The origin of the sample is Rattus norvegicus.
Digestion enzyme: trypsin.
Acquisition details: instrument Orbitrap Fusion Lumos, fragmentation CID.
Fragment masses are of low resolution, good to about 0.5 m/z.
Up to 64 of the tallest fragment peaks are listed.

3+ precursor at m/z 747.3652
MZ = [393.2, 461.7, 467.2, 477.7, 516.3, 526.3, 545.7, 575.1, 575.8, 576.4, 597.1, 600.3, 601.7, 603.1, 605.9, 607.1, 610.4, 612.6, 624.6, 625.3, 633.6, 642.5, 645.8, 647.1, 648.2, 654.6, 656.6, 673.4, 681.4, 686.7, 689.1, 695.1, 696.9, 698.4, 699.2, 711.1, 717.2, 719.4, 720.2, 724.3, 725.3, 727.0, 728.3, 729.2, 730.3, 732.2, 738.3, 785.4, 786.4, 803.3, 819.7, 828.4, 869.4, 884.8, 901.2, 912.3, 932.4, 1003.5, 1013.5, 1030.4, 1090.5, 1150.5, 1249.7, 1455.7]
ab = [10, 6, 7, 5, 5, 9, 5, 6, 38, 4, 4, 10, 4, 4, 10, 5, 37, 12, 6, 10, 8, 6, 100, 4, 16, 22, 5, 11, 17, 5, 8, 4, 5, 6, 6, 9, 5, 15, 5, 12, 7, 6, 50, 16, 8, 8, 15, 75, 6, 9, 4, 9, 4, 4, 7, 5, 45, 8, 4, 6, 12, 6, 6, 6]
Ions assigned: 516.3 [y4] | 785.4 [y7] | 393.2 [y7²⁺] | 932.4 [y8] | 1003.5 [y9] | 1090.5 [y10] | 545.7 [y10²⁺] | 526.3 [b7²⁺] | 1150.5 [b8] | 654.6 [b10²⁺] | 1455.7 [b11] | 728.3 [b11²⁺] | 912.3 [b15²⁺] | 610.4 [b9-H2O²⁺] | 645.8 [b10-H2O²⁺] | 719.4 [b11-H2O²⁺] | 786.4 [y7 iso1]
Peptide: [+229.1629]-FNADNMEVSAFPGDVEIR (high)
PTMs: a TMT 6/10/11-plex tag on the N-terminus; Molecular formula: C95[13C]4H151N24[15N]O32S; Calculated monoisotopic mass: 2239.0782 Da; Bonds covered: 7 of 17; Protein: Xylulose kinase (Xylb, Q3MIF4); Species: Rattus norvegicus